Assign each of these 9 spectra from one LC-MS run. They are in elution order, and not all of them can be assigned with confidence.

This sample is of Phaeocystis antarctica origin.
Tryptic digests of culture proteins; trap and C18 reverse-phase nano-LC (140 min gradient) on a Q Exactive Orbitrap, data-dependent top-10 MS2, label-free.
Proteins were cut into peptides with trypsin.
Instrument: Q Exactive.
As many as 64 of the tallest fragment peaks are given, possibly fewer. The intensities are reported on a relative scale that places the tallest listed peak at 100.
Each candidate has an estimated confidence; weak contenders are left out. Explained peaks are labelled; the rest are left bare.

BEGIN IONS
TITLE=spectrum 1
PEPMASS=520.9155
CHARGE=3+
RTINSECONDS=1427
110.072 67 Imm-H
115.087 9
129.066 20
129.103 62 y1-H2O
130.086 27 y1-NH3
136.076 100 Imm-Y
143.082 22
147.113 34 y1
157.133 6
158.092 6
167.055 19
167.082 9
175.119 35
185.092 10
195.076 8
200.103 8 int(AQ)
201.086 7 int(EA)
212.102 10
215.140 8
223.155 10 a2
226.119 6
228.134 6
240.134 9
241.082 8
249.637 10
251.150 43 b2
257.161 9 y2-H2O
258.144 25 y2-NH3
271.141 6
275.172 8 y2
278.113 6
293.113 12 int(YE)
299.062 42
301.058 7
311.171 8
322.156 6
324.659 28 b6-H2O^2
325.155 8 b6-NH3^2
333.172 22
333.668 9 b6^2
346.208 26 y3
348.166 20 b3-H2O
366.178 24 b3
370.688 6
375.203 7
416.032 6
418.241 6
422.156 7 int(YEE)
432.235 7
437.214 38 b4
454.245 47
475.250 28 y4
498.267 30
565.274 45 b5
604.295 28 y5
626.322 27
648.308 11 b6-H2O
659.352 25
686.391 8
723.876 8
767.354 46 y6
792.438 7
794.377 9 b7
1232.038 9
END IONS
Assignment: HLDAQTQYEEAQK
Probability: 99%
Calculated monoisotopic mass: 1559.7216 Da
Precursor mass error: +2.0 ppm
Explained intensity: 60%
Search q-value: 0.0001
Species: Phaeocystis antarctica
Measured neutral mass: 1559.725 Da
Stretches of unproven order: H1-L2

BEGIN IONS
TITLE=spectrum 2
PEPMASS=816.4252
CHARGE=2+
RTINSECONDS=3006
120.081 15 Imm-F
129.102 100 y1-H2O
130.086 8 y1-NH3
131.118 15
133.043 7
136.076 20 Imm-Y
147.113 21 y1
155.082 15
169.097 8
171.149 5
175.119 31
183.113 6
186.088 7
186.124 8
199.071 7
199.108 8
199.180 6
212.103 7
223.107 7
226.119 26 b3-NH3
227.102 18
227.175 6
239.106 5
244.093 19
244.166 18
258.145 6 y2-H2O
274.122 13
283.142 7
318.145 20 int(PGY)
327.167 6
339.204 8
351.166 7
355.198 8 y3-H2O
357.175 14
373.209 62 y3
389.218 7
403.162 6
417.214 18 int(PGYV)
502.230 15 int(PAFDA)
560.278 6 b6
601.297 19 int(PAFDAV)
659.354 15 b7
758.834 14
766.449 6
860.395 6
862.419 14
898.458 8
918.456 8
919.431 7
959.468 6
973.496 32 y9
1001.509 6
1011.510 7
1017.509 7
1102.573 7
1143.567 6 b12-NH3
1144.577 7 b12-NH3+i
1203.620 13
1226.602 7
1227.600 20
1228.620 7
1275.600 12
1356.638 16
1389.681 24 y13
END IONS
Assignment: GGKPGYVPAFDAVPEK
Probability: 90%
Calculated monoisotopic mass: 1630.8355 Da
Precursor mass error: +0.2 ppm
Explained intensity: 49%
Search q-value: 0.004
Species: Phaeocystis antarctica
Measured neutral mass: 1630.836 Da
Stretches of unproven order: G1-K3, P4-Y6, P8-V13, P14-E15

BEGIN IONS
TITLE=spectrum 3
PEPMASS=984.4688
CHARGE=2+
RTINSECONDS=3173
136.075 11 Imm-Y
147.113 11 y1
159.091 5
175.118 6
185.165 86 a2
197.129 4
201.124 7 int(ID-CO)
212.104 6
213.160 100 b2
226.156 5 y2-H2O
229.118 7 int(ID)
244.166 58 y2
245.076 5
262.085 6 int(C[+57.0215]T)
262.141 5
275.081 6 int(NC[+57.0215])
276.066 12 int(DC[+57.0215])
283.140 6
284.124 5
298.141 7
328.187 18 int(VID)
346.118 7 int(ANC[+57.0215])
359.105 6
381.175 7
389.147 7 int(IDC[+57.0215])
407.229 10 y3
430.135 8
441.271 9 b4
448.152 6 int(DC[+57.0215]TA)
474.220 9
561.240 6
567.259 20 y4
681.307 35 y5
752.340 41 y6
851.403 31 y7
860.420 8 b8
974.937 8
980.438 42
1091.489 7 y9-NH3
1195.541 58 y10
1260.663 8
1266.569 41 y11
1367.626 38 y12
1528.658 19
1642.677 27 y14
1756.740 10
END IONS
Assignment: IVIDC[+57.0215]TASQEVANC[+57.0215]YPK
Probability: 99%
Calculated monoisotopic mass: 1966.9128 Da
Precursor mass error: +5.2 ppm
Explained intensity: 80%
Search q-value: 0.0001
Species: Phaeocystis antarctica
Measured neutral mass: 1966.923 Da
Stretches of unproven order: I1-V2, Q9-E10

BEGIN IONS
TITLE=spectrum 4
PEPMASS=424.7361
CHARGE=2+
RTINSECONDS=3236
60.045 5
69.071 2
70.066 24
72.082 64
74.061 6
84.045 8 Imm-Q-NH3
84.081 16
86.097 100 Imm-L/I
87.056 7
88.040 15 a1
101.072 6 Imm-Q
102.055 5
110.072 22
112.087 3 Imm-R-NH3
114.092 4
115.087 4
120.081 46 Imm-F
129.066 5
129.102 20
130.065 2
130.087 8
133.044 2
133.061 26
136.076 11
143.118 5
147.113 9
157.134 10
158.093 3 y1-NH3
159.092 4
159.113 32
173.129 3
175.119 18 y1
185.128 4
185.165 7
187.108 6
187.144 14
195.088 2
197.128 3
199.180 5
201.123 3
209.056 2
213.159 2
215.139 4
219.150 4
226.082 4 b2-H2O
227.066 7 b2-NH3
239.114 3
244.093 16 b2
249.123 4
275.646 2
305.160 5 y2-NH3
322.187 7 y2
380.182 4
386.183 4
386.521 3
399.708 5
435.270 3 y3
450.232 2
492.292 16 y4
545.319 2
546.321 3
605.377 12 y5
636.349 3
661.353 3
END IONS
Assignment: DQLGIFR
Probability: 98%
Calculated monoisotopic mass: 847.4552 Da
Precursor mass error: +2.9 ppm
Explained intensity: 41%
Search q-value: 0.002
Species: Phaeocystis antarctica
Measured neutral mass: 847.458 Da
Stretches of unproven order: D1-Q2

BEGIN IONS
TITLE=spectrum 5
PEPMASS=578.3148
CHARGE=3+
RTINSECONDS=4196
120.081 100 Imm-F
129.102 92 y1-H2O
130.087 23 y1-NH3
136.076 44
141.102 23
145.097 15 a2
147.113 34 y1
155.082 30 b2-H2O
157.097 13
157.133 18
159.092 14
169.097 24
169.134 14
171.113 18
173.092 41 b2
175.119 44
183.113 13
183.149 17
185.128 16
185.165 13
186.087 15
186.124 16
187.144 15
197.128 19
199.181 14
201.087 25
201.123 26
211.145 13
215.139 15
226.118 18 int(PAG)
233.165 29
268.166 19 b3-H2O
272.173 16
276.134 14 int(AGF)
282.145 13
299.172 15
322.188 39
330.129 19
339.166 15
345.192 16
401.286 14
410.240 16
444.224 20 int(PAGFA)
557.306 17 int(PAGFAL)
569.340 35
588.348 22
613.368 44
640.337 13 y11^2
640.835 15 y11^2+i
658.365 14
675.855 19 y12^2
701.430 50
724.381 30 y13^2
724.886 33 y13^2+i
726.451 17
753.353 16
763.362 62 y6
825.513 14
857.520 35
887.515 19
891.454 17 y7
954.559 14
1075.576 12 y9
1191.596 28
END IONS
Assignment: ATLPAGFALKPNEFEK
Probability: 99%
Calculated monoisotopic mass: 1731.9196 Da
Precursor mass error: +1.7 ppm
Explained intensity: 40%
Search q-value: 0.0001
Species: Phaeocystis antarctica
Measured neutral mass: 1731.923 Da
Stretches of unproven order: A1-T2, G6-F7, A8-L9, P11-E15

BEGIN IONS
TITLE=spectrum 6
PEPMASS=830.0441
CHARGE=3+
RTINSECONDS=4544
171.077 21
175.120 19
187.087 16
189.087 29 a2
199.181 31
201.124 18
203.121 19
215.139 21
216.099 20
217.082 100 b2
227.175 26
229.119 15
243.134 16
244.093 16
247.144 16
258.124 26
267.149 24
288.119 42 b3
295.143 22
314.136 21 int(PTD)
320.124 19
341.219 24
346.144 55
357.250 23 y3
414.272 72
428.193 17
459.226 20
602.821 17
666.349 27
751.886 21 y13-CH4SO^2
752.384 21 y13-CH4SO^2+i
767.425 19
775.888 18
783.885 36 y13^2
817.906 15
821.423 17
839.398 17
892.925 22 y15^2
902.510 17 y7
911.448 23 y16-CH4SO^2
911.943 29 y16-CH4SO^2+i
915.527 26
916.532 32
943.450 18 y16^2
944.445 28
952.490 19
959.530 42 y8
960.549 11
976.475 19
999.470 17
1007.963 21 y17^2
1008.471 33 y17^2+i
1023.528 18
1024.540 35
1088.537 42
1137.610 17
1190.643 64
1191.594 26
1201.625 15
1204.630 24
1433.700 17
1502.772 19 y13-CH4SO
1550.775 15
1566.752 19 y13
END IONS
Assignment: TDAWETSMPTDFM[+15.9949]GPYREPLK
Probability: 75%
Competing matches: TDAWETSM[+15.9949]PTDFMGPYREPLK (15%)
These differ only in where the modification sits.
Species: Phaeocystis antarctica
Measured neutral mass: 2487.110 Da

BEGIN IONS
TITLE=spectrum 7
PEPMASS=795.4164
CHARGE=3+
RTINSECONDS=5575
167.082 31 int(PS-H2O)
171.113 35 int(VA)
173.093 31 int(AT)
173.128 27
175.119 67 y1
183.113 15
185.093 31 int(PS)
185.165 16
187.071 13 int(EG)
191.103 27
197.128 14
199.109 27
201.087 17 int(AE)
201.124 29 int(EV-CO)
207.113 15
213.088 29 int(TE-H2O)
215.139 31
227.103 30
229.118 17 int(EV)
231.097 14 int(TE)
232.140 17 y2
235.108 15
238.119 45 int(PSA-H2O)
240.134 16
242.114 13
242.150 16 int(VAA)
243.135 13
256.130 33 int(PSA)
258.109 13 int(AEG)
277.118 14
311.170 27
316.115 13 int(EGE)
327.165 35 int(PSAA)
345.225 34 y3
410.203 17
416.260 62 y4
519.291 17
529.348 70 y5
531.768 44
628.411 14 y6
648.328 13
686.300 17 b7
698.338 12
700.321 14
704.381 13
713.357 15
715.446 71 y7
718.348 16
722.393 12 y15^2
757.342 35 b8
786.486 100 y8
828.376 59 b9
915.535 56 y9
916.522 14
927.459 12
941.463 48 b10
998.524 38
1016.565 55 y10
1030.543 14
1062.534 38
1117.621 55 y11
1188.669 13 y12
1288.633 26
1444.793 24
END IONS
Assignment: AAEGEEVAALPSAATTEASVLALGR
Probability: 99%
Calculated monoisotopic mass: 2383.2231 Da
Precursor mass error: +1.8 ppm
Explained intensity: 65%
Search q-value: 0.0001
Species: Phaeocystis antarctica
Measured neutral mass: 2383.227 Da
Stretches of unproven order: A1-V7, P11-A13

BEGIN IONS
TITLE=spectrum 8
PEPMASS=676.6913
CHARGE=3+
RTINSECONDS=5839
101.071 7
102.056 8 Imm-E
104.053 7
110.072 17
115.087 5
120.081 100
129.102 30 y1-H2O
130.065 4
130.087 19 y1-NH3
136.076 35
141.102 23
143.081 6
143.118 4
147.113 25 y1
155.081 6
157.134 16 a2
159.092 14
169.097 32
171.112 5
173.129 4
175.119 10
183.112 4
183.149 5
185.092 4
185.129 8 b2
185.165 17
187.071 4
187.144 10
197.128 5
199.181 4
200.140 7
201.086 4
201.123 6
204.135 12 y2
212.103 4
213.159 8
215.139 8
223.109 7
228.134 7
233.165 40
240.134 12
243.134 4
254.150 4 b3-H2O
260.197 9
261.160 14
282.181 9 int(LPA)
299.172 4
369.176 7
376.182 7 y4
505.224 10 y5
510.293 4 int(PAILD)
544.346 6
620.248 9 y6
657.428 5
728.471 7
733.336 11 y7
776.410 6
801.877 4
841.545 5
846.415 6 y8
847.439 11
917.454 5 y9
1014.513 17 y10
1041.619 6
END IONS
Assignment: ALSTEGVGSVLPAILDEGDGK
Probability: 99%
Calculated monoisotopic mass: 2027.0423 Da
Precursor mass error: +4.8 ppm
Explained intensity: 28%
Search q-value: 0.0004
Species: Phaeocystis antarctica
Measured neutral mass: 2027.052 Da
Stretches of unproven order: A1-L2, S3-L11, G18-D19

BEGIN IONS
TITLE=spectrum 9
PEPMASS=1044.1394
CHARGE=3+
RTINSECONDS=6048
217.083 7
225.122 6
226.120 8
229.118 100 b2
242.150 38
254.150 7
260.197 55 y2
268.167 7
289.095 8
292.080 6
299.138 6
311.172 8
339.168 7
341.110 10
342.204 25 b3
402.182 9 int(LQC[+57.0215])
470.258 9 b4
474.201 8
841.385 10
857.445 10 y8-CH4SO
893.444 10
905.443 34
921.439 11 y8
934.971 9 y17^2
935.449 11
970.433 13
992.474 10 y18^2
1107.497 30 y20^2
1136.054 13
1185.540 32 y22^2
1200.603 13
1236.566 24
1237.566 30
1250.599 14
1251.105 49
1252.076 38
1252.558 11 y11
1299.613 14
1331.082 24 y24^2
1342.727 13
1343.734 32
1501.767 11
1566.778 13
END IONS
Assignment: VELQC[+57.0215]MGVDDDGFVSLLTDDGGM[+15.9949]REDIK
Probability: 90%
Calculated monoisotopic mass: 3129.3941 Da
Precursor mass error: +0.7 ppm
Explained intensity: 42%
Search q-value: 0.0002
Species: Phaeocystis antarctica
Measured neutral mass: 3129.396 Da
Stretches of unproven order: V1-E2, C5-M6, G7-V8, G12-L17, T18-D20, G21-D26, I27-K28